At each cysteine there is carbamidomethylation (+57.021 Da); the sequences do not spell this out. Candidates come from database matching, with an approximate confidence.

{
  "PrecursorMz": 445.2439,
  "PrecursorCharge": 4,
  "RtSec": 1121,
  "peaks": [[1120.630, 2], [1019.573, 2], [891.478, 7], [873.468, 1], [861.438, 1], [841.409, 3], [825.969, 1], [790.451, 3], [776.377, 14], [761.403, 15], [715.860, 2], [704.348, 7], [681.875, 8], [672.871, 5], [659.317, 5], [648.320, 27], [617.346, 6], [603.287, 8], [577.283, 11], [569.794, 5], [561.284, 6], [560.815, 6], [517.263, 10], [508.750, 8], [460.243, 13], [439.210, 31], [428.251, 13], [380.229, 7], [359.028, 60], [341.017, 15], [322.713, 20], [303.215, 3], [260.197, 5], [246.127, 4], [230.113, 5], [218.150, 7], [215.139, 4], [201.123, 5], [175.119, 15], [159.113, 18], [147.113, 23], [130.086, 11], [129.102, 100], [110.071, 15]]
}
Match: TQSVEITKTDTEGKIK (90%)
Precursor mass error: -0.2 ppm
Intensity explained: 32%
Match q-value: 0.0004
Protein's organism: Homo sapiens
Peak assignments:
- y1, 147.113
- y2, 260.197
- y8, 891.478
- y9, 1019.573
- y10, 1120.630
- y10^2, 560.815
- y12^2, 681.875
- b2, 230.113
- y1-18, 129.102
- y1-17, 130.086
- y8-18, 873.468
- y12-18^2, 672.871

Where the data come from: Sample organism: Homo sapiens. The study asks how cells balance plasma membrane budding and late endosome fusion in extracellular vesicle release, following up a CRISPRa screen that identified MARCKSL1 as a regulator of CD63 surface display. These runs are gel bands from TurboID proximity biotinylation pull-downs used to find MARCKSL1 interaction partners in human cells. The digesting enzyme was trypsin. Fragmentation was done with HCD.